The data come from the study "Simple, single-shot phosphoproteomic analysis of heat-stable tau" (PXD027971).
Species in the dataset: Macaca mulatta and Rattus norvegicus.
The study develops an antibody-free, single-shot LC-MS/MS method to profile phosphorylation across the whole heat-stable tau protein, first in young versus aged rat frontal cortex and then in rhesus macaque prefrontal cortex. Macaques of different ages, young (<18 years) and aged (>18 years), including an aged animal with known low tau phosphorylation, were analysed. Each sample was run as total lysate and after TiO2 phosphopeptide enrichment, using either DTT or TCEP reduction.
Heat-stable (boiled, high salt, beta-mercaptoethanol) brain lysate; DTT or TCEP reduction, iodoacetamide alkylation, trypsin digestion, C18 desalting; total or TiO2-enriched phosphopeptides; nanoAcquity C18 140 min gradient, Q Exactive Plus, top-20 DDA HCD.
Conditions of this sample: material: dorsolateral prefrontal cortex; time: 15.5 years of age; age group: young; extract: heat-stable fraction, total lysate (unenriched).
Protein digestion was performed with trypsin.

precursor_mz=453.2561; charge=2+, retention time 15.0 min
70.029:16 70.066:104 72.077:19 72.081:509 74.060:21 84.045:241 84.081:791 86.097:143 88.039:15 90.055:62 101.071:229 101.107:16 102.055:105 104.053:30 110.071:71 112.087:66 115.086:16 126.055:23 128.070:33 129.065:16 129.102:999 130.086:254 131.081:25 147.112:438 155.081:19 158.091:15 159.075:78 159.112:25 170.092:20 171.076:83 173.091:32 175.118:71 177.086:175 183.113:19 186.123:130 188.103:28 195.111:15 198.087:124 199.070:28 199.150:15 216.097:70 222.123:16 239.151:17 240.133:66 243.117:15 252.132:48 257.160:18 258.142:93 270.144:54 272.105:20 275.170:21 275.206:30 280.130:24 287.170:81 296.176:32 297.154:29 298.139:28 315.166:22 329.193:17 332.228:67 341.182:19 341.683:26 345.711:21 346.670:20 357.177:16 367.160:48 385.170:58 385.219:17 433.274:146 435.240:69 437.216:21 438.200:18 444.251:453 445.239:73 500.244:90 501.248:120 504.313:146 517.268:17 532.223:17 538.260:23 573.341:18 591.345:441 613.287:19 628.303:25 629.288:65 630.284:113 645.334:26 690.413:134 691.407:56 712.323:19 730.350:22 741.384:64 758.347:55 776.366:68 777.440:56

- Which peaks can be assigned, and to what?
  147.112  y1
275.206  y2
332.228  y3
433.274  y4
504.313  y5
591.345  y6
296.176  y6(2+)
690.413  y7
345.711  y7(2+)
777.440  y8
216.097  b2
315.166  b3
129.102  y1-H2O
130.086  y1-NH3
198.087  b2-H2O
199.070  b2-NH3
297.154  b3-H2O
298.139  b3-NH3
385.170  b4-NH3
613.287  b7-H2O
741.384  b8-H2O
101.071  a1
188.103  a2
287.170  a3
444.251  precursor-H2O(2+)
131.081  int(SA-CO)
155.081  int(AT-H2O)
159.075  int(SA)
173.091  int(AT)
186.123  int(GK)
240.133  int(VSA-H2O)
258.142  int(VSA)
72.081  imm. V
74.060  imm. T
84.045  imm. Q-NH3
84.081  imm. K-NH3
101.107  imm. K

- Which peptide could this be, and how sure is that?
  QSVSATGKK
Confidence in the match: 99%
Close rivals: none close